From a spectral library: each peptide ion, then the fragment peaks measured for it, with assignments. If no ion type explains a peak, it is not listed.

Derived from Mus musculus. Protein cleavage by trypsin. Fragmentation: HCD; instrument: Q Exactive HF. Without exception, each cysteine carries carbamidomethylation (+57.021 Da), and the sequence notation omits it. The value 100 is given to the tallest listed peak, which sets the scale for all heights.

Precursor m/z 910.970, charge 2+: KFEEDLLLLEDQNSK
120.08; 28 <F immonium>
129.10; 100 <y1-H2O>
130.09; 15 <y1-NH3>
147.11; 18 <y1>
234.14; 12 <y2>
258.16; 7 <b2-H2O>
276.17; 9 <b2>
348.19; 20 <y3>
358.16; 14 <int(EDL)>
405.21; 11 <b3>
406.16; 10 <int(FEE)>
459.22; 20 <y4-NH3>
476.25; 12 <y4>
591.27; 17 <y5>
631.27; 13 <b5-H2O>
720.32; 17 <y6>
833.40; 14 <y7>
875.45; 18 <b7>
946.48; 19 <y8>
947.49; 20 <y8 M+1>
1059.57; 18 <y9>
Confidence in the match: 99%

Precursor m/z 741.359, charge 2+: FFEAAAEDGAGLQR
112.09; 3 <R-NH3 immonium>
115.09; 4 <int(AA-CO)>
120.08; 100 <F immonium>
129.07; 4 <int(GA)>
143.08; 5 <int(AA)>
158.09; 4 <y1-NH3>
173.09; 3 <int(EA-CO)>
175.12; 27 <y1>
201.09; 4 <int(EA)>
249.12; 6 <int(FE-CO)>
254.11; 5 <int(EAA-H2O)>
267.15; 68 <a2>
272.12; 7 <int(EAA)>
277.12; 11 <int(FE)>
286.15; 5 <y2-NH3>
295.14; 32 <b2>
303.18; 3 <y2>
348.16; 11 <int(FEA)>
373.14; 3 <int(AEDG)>
419.19; 5 <int(FEAA)>
424.19; 12 <b3>
473.29; 9 <y4>
495.22; 5 <b4>
544.32; 3 <y5>
584.32; 4 <y6-NH3>
601.34; 66 <y6>
716.37; 20 <y7>
827.40; 4 <y8-H2O>
845.41; 22 <y8>
916.45; 34 <y9>
987.49; 26 <y10>
1058.52; 24 <y11>
1169.56; 4 <y12-H2O>
1187.56; 15 <y12>
Confidence in the match: 99%

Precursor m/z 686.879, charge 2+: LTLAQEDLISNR
157.13; 17 <int(LA-CO)>
158.09; 14 <y1-NH3>
173.13; 20 <int(IS-CO)>
175.12; 78 <y1>
183.11; 14 <int(IS-H2O)>
185.13; 27 <int(LA)>
187.14; 94 <a2>
197.13; 76 <b2-H2O>
200.10; 24 <int(AQ)>
201.12; 25 <int(IS)>
215.14; 72 <b2>
268.17; 20 <int(TLA-H2O)>
286.18; 13 <int(TLA)>
310.21; 69 <b3-H2O>
359.17; 15 <y3-NH3>
376.19; 65 <y3>
399.26; 11 <b4>
489.28; 54 <y4>
602.36; 77 <y5>
717.39; 62 <y6>
846.43; 74 <y7>
956.48; 22 <y8-H2O>
957.47; 33 <y8-NH3>
974.49; 84 <y8>
1028.50; 14 <y9-NH3>
1045.53; 100 <y9>
1158.61; 48 <y10>
Confidence in the match: 99%